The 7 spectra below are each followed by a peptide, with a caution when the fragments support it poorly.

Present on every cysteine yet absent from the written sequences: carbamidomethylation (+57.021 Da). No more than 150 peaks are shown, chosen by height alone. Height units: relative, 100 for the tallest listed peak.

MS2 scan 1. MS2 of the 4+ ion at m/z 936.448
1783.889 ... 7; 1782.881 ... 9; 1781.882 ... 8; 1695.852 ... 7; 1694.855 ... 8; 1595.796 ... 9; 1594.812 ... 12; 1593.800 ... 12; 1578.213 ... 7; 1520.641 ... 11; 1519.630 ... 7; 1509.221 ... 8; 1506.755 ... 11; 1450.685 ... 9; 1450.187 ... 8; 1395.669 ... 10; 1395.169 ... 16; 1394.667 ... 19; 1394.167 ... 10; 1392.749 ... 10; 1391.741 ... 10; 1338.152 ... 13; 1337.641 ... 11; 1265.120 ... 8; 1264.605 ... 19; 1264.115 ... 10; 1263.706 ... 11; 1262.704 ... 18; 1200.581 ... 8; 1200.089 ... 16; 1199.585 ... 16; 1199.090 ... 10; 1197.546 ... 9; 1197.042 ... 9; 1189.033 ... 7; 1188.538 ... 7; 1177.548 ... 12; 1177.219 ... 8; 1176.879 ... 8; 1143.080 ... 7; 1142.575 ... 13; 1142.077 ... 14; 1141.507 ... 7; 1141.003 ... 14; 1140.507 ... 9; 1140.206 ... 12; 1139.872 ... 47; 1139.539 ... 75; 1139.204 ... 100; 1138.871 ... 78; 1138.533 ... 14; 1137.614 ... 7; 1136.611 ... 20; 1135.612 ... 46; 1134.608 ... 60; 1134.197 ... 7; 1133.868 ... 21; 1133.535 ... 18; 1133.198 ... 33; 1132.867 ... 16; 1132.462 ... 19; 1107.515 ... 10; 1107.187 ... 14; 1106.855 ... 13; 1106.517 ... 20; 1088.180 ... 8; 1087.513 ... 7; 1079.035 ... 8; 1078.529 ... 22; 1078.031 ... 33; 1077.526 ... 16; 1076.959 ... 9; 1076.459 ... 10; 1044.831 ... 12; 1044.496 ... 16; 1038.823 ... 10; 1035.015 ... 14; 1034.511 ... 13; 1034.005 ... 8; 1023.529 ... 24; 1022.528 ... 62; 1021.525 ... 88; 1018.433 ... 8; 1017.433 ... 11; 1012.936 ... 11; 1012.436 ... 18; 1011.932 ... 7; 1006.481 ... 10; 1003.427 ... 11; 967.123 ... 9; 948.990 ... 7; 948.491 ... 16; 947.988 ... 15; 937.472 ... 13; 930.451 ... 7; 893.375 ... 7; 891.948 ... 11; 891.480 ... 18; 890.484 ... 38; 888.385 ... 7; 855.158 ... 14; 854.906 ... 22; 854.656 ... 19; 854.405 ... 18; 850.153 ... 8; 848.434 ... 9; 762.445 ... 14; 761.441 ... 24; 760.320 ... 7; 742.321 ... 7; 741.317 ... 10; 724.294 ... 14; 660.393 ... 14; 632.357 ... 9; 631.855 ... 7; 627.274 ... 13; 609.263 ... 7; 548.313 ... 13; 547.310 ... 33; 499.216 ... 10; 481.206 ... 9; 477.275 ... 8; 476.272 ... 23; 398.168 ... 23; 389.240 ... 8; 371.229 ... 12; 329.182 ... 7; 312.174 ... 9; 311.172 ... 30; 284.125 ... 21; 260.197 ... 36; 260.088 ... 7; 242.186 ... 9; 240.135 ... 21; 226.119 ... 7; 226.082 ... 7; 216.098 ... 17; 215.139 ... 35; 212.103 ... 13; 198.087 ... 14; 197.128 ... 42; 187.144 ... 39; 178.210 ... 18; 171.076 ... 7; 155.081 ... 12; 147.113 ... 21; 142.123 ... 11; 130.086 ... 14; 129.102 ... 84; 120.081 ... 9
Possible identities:
1. ITNPGENTQNFEDKSGDLSTSDEKIMETIASELK isolated at M+1 [80%]
Matched peaks: y1 = 147.113; y2 = 260.197; y3 = 389.240; y4 = 476.272; y5 = 547.310; y6 = 660.393; y7 = 761.441; y8 = 890.484; y9 = 1021.525; y10 = 1134.608; y11 = 1262.704; y11++ = 631.855; y12 = 1391.741; y14 = 1593.800; y15 = 1694.855; y16 = 1781.882; y17++ = 947.988; y19++ = 1034.005; y20++ = 1077.526; y22++ = 1199.090; y25++ = 1394.167; y31+++ = 1138.533; b2 = 215.139; b3 = 329.182; y1-H2O = 129.102; y1-NH3 = 130.086; y2-H2O = 242.186; y3-H2O = 371.229; b2-H2O = 197.128; b3-H2O = 311.172; a2 = 187.144; int PG = 155.081; int TN-H2O = 198.087; int NP = 212.103; int TN = 216.098; int SGD = 260.088; int PGE = 284.125; int NPGE = 398.168; int PGENT = 499.216; int PGENTQ = 627.274; F immonium = 120.081; b3-H2O isotope = 312.174; y4 isotope = 477.275; y5 isotope = 548.313; y11++ isotope = 632.357; y7 isotope = 762.445; y8 isotope = 891.480; y17++ isotope = 948.491; y17++ 2nd isotope = 948.990; y9 isotope = 1022.528; y9 2nd isotope = 1023.529; y19++ isotope = 1034.511; y19++ 2nd isotope = 1035.015; y20++ isotope = 1078.031; y20++ 2nd isotope = 1078.529; y20++ 3rd isotope = 1079.035; y10 isotope = 1135.612; y10 2nd isotope = 1136.611; y10 3rd isotope = 1137.614; y31+++ isotope = 1138.871; y31+++ 2nd isotope = 1139.204; y31+++ 3rd isotope = 1139.539; y22++ isotope = 1199.585; y22++ 2nd isotope = 1200.089; y22++ 3rd isotope = 1200.581; y11 isotope = 1263.706; y12 isotope = 1392.749; y25++ isotope = 1394.667; y25++ 2nd isotope = 1395.169; y25++ 3rd isotope = 1395.669; y14 isotope = 1594.812; y14 2nd isotope = 1595.796; y15 isotope = 1695.852; y16 isotope = 1782.881; y16 2nd isotope = 1783.889

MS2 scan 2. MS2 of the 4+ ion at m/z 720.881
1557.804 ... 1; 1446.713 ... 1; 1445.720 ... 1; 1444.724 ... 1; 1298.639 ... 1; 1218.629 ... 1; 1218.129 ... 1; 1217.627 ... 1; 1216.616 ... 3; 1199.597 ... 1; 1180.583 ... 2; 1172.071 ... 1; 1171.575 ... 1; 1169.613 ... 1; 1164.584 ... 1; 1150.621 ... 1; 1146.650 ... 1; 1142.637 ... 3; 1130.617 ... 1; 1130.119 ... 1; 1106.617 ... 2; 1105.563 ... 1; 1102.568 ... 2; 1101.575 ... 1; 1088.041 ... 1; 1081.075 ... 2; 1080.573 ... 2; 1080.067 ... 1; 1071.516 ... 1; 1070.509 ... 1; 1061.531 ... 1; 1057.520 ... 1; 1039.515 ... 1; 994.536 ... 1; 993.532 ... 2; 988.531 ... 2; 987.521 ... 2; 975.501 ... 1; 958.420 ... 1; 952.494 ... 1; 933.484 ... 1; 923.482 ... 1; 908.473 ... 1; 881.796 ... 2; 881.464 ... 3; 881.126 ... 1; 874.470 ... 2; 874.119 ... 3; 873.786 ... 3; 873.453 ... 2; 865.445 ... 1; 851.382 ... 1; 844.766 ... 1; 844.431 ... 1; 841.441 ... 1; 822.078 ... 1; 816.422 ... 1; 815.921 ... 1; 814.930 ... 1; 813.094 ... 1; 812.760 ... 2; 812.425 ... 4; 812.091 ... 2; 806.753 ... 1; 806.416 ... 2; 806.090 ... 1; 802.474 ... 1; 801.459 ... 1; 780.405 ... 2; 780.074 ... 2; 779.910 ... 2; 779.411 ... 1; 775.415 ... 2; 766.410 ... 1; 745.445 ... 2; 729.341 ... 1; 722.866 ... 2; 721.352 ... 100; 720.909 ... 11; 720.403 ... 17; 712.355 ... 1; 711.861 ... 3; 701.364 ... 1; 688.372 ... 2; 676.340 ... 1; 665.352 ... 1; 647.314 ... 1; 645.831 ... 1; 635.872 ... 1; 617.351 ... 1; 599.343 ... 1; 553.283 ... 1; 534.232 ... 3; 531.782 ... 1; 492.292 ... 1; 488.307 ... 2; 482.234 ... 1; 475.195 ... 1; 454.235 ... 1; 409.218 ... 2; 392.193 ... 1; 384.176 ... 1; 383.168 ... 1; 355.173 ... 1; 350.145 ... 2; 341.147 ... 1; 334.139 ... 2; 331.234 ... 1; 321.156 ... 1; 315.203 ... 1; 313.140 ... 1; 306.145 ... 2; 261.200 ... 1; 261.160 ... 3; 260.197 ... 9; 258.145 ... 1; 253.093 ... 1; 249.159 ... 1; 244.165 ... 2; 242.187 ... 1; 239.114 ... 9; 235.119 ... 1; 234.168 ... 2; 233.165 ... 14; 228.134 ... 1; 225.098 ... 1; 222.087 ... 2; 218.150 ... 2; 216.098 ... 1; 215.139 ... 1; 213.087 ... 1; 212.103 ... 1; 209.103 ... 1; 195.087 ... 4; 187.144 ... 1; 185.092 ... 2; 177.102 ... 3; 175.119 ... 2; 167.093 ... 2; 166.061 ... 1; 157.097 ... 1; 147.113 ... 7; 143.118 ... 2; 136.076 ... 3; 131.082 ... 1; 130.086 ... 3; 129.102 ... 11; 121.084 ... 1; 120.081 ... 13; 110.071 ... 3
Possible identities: unknown

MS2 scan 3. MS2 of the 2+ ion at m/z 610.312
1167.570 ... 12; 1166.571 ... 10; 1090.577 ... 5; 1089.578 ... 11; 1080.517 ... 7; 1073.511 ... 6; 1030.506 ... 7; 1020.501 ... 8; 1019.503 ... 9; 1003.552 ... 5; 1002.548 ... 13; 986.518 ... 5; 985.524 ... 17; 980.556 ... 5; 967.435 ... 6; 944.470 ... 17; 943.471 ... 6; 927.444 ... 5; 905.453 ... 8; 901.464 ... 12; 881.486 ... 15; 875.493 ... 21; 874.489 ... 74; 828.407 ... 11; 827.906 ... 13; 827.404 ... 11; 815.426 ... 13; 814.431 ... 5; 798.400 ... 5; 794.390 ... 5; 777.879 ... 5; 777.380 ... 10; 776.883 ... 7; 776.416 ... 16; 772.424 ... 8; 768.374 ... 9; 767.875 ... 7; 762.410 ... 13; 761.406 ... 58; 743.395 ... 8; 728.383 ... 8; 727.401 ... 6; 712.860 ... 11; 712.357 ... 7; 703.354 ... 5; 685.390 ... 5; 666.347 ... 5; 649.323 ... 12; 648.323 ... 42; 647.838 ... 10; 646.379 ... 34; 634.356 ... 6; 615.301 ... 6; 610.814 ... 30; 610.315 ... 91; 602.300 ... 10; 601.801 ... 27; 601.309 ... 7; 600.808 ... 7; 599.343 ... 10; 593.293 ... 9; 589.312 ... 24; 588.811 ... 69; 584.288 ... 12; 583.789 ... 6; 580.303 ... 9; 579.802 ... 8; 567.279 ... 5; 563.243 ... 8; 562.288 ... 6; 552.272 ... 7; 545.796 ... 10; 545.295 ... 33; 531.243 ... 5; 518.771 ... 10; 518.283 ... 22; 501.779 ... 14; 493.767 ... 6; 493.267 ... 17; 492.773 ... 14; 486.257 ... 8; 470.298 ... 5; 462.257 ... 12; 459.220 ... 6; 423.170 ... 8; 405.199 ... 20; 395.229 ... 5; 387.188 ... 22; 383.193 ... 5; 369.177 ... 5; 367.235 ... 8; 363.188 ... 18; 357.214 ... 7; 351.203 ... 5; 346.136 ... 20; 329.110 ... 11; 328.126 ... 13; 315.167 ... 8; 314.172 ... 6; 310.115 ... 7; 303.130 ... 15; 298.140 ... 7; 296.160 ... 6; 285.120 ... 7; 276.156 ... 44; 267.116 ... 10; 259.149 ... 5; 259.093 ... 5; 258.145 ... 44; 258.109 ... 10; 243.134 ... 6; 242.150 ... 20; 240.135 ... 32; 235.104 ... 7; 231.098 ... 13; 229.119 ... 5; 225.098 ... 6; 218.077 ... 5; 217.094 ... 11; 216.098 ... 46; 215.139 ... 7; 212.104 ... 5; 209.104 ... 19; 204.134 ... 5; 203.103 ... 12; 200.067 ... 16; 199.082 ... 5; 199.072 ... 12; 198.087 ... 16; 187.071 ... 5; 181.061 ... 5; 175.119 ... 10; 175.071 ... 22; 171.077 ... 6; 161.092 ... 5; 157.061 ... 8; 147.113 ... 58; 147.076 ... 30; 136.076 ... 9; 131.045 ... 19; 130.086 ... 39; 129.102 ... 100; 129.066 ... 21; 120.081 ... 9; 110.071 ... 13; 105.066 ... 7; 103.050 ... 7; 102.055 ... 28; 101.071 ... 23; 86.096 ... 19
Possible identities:
1. [Acetyl]-SSQLDKIEEK isolated at M+1 [90%]
2. [Acetyl]-SSQ[Deamidated]LDKIEEK [5%]
Modifications: acetylation on the N-terminus
Matched peaks (first sequence): y1 = 147.113; y2 = 276.156; y3 = 405.199; y4 = 518.283; y5 = 646.379; y6 = 761.406; y7 = 874.489; y8 = 1002.548; y8++ = 501.779; y9 = 1089.578; y9++ = 545.295; b7 = 814.431; b8 = 943.471; y1-H2O = 129.102; y1-NH3 = 130.086; y2-H2O = 258.145; y3-H2O = 387.188; y6-H2O = 743.395; y8-NH3 = 985.524; y8-H2O++ = 492.773; y8-NH3++ = 493.267; b2-H2O = 199.072; a1 = 102.055; p-H2O++ = 600.808; int LDK = 357.214; int LDKI = 470.298; int DKIE = 486.257; L/I immonium = 86.096; Q immonium = 101.071; y2-H2O isotope = 259.149; y8-NH3++ isotope = 493.767; y9++ isotope = 545.796; p-H2O++ isotope = 601.309; y6 isotope = 762.410; b7 isotope = 815.426; y7 isotope = 875.493; b8 isotope = 944.470; y8-NH3 isotope = 986.518; y8 isotope = 1003.552; y9 isotope = 1090.577

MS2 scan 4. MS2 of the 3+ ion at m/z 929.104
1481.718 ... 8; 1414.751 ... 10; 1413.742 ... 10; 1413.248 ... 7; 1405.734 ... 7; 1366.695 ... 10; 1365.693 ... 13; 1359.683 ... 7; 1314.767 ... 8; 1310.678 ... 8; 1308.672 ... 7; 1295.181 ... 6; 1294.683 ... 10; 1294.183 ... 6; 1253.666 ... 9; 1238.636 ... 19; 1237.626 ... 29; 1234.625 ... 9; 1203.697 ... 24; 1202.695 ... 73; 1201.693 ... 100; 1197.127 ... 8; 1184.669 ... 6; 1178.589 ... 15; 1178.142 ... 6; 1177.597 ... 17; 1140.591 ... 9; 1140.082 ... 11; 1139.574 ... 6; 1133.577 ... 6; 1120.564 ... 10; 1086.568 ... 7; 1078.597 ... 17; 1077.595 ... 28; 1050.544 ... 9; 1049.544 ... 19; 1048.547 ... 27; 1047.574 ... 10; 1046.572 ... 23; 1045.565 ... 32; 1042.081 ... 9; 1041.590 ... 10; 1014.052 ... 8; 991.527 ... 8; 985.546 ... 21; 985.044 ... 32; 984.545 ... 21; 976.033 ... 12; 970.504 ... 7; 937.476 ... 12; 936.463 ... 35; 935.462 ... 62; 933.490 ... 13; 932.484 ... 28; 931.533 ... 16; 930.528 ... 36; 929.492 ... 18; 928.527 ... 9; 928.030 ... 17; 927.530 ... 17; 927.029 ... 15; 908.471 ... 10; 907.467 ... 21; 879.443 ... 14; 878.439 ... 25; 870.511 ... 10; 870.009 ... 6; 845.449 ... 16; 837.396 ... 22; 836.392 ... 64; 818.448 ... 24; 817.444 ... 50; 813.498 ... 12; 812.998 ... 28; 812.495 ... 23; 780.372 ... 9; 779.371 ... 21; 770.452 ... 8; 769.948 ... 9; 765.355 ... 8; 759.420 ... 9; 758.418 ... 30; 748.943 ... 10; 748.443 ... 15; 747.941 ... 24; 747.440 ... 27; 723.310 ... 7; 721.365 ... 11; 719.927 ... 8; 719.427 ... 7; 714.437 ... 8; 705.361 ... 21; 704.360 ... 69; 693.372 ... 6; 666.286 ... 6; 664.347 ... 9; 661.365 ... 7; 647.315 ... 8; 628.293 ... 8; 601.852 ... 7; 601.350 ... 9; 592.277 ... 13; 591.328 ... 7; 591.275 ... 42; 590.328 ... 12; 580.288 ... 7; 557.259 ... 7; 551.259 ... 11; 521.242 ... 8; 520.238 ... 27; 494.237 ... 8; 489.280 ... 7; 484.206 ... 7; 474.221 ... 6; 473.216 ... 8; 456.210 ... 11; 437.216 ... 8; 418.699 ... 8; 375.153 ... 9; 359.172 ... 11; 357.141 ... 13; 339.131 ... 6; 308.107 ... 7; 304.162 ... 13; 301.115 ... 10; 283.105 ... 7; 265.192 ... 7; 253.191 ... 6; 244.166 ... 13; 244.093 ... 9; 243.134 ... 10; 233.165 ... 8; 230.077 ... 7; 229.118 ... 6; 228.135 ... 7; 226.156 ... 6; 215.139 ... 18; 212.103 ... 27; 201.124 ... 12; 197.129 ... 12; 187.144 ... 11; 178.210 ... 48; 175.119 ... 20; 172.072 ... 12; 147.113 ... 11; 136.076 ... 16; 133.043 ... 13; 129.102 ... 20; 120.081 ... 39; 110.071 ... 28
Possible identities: unidentified

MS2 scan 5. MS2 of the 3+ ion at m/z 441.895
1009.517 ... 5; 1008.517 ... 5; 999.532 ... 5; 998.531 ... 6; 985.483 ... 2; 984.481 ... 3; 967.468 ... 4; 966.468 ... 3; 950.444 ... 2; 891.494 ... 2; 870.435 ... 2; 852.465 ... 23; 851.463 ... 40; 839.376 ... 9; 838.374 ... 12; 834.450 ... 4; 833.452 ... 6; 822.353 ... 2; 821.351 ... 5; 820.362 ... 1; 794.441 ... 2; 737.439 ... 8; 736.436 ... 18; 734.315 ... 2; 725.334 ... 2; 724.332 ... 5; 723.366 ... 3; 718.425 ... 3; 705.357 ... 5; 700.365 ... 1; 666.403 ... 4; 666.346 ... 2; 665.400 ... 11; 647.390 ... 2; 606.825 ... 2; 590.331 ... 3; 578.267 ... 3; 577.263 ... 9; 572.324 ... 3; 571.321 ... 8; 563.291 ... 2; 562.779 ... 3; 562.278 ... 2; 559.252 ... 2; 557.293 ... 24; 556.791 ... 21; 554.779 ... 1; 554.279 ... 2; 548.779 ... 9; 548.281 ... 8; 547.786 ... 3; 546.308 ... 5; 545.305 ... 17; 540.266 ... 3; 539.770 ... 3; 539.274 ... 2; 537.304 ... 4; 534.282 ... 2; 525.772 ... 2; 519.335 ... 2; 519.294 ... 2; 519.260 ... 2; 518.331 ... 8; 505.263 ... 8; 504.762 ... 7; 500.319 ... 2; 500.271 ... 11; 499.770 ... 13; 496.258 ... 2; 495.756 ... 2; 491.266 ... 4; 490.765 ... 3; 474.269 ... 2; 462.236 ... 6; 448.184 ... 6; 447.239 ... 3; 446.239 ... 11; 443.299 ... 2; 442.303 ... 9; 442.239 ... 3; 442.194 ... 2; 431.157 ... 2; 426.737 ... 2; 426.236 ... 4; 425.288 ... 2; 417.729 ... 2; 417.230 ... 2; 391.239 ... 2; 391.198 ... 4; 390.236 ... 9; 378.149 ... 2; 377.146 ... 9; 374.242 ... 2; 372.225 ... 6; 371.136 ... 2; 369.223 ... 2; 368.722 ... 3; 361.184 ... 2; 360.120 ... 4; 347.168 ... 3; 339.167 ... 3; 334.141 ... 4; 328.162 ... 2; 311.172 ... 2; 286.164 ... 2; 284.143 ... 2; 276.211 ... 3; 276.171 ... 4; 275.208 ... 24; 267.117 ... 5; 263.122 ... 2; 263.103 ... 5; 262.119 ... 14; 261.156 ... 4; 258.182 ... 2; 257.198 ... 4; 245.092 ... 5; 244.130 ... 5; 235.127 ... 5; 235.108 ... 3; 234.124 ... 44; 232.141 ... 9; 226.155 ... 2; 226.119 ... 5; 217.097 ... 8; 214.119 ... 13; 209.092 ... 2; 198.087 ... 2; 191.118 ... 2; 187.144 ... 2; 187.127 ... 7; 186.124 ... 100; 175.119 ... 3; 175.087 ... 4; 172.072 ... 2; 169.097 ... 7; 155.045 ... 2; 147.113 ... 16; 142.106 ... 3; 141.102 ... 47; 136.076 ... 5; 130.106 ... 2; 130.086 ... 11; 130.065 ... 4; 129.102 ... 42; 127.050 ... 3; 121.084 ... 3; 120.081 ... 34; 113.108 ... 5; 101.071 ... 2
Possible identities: no reliable match

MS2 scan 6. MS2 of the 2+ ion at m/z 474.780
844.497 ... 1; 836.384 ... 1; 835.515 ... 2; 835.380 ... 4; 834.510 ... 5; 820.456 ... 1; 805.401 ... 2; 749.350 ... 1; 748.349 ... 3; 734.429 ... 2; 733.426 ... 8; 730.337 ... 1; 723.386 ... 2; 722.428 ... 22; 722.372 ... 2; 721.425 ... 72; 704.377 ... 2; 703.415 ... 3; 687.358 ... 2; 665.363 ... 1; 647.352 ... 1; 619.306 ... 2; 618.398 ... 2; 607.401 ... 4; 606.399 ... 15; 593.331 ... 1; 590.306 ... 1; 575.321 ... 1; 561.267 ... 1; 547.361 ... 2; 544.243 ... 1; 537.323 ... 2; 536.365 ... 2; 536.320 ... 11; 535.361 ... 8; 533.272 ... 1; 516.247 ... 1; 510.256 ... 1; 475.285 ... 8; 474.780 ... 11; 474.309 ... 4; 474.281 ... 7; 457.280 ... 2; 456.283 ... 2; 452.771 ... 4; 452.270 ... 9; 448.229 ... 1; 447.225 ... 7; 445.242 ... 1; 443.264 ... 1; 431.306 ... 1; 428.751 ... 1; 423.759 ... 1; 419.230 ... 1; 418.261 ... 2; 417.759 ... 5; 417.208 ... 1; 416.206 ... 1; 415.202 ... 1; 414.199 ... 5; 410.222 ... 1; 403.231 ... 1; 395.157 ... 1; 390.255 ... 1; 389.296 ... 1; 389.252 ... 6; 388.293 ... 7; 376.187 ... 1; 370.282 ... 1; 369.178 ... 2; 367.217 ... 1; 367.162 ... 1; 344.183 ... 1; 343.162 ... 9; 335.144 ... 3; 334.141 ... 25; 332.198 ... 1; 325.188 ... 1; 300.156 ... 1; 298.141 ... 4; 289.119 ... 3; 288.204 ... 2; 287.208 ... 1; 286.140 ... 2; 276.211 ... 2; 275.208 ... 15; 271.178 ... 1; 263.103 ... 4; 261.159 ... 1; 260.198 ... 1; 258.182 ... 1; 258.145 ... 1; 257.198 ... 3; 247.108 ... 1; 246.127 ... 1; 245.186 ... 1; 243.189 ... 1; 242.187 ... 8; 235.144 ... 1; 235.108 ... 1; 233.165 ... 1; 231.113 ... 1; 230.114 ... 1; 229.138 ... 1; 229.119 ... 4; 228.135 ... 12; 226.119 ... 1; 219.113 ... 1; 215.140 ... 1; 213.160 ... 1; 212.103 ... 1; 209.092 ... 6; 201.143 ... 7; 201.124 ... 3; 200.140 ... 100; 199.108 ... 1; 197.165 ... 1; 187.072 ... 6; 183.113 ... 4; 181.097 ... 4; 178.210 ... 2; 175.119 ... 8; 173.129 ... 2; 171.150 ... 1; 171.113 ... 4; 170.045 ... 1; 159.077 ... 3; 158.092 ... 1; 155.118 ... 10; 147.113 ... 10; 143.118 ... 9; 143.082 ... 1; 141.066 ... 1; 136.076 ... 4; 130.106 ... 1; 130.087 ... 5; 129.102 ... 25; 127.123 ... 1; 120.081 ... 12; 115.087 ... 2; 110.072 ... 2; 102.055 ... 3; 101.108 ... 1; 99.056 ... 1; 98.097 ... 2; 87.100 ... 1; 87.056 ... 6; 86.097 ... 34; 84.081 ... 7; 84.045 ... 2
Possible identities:
1. [Acetyl]-AIDALFKK isolated at M+1 [90%]
Modifications: acetylation on the N-terminus
Matched peaks: y1 = 147.113; y2 = 275.208; y4 = 535.361; y5 = 606.399; y6 = 721.425; y7 = 834.510; y7++ = 417.759; y1-H2O = 129.102; y1-NH3 = 130.087; y2-H2O = 257.198; y2-NH3 = 258.182; y6-H2O = 703.415; p++ = 474.281; int IDA = 300.156; int ALF = 332.198; int LFK = 389.252; int DALF = 447.225; K-NH3 immonium = 84.081; L/I immonium = 86.097; K immonium = 101.108; F immonium = 120.081; L/I immonium isotope = 87.100; y1-H2O isotope = 130.106; y2 isotope = 276.211; int LFK isotope = 390.255; y7++ isotope = 418.261; int DALF isotope = 448.229; p++ isotope = 474.780; p++ 2nd isotope = 475.285; y4 isotope = 536.365; y5 isotope = 607.401; y6 isotope = 722.428; y7 isotope = 835.515

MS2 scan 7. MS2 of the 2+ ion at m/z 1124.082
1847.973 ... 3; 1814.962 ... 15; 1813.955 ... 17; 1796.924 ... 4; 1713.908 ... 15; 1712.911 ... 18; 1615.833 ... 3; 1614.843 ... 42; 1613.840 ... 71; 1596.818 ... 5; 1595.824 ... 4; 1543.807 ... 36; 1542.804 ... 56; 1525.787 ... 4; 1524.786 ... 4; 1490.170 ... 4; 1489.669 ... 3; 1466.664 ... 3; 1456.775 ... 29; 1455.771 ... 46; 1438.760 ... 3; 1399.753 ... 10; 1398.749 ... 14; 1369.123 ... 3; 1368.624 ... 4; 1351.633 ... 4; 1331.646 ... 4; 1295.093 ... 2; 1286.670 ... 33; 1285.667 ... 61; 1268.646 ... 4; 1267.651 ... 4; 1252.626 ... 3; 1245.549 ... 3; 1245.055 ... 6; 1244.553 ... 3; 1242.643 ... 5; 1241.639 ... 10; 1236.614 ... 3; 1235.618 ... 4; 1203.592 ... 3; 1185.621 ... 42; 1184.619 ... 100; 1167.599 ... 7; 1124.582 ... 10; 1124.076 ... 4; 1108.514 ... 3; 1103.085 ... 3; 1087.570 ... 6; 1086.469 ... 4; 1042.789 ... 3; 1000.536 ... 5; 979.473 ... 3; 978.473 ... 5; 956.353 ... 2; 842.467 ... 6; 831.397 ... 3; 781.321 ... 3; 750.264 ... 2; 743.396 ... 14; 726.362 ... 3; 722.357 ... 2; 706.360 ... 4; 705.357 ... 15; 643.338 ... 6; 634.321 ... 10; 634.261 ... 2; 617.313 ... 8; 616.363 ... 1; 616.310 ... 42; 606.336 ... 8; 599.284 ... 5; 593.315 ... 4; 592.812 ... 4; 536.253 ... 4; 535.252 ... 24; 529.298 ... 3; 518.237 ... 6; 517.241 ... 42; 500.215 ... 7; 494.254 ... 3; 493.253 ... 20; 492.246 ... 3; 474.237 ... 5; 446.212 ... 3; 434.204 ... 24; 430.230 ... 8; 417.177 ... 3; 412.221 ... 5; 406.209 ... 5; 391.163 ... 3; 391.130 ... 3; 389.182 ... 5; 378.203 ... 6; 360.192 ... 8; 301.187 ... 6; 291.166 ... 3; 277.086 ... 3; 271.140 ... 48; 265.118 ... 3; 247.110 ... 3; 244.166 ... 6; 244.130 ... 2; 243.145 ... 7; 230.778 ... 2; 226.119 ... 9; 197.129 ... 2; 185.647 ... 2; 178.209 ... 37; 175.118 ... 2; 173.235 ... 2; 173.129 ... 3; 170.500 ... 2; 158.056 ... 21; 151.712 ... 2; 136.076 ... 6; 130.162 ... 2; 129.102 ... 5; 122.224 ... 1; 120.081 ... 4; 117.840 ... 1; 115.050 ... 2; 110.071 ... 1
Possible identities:
1. [Acetyl]-N[Deamidated]LYTVASGITPSGTVHIGNFR [99%]
Modifications: acetylation on the N-terminus and deamidation on N1
Matched peaks: y1 = 175.118; y4 = 493.253; y5 = 606.336; y6 = 743.396; y7 = 842.467; y9 = 1000.536; y10 = 1087.570; y11 = 1184.619; y11++ = 592.812; y12 = 1285.667; y12++ = 643.338; y13 = 1398.749; y14 = 1455.771; y15 = 1542.804; y16 = 1613.840; y17 = 1712.911; y18 = 1813.955; y6-NH3 = 726.362; y11-NH3 = 1167.599; y12-H2O = 1267.651; y12-NH3 = 1268.646; y14-NH3 = 1438.760; y15-H2O = 1524.786; y15-NH3 = 1525.787; y16-H2O = 1595.824; y16-NH3 = 1596.818; y18-NH3 = 1796.924; b8-H2O = 831.397; p++ = 1124.076; int YT-H2O = 247.110; int YT = 265.118; int LYT-H2O = 360.192; int LYT = 378.203; H immonium = 110.071; F immonium = 120.081; Y immonium = 136.076; y4 isotope = 494.254; y11++ isotope = 593.315; p++ isotope = 1124.582; y11 isotope = 1185.621; y12 isotope = 1286.670; y13 isotope = 1399.753; y14 isotope = 1456.775; y15 isotope = 1543.807; y16 isotope = 1614.843; y16 2nd isotope = 1615.833; y17 isotope = 1713.908; y18 isotope = 1814.962

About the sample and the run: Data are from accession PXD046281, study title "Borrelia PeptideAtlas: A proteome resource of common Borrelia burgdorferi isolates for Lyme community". The biological material was derived from Borreliella burgdorferi.